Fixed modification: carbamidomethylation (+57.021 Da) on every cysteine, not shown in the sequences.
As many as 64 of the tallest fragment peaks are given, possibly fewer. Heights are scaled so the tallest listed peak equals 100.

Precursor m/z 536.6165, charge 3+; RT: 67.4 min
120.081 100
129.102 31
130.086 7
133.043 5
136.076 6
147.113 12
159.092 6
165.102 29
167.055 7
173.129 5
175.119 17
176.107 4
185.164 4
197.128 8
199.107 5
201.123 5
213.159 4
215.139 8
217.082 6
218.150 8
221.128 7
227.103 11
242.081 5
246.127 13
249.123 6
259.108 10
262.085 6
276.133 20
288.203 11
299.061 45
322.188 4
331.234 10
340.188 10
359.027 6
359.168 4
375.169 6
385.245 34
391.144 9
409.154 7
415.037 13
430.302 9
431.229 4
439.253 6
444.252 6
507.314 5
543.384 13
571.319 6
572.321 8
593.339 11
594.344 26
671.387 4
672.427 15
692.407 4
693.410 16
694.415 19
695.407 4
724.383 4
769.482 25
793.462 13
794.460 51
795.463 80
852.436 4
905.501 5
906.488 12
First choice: FTCITDTPEIVLAK (confidence 99%)
Molecular formula: C72H118N16O23S
Calculated mass: 1606.8276 Da
Precursor error: +0.0 ppm
Explained intensity: 38%
Bonds covered: 9 of 13
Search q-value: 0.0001
Source protein: Nebulin (Neb, A0A571BF58)
Precursor neutral mass: 1606.828 Da
Explained peaks: 147.11 (y_1) | 218.15 (y_2) | 331.23 (y_3) | 430.30 (y_4) | 543.38 (y_5) | 672.43 (y_6) | 769.48 (y_7) | 385.25 (y_7(2+)) | 249.12 (b_2) | 409.15 (b_3) | 129.10 (y_1-H2O) | 130.09 (y_1-NH3) | 201.12 (y_2-NH3) | 391.14 (b_3-H2O) | 221.13 (a_2) | 340.19 (internal PEI) | 375.17 (internal TCI) | 439.25 (internal PEIV) | 120.08 (immonium F) | 133.04 (immonium C(cam))

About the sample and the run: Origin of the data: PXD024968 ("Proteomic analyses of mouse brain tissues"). Material from Mus musculus was analysed. Proteins were cut into peptides with trypsin. The spectra come from Q Exactive HF, and fragmentation was by HCD.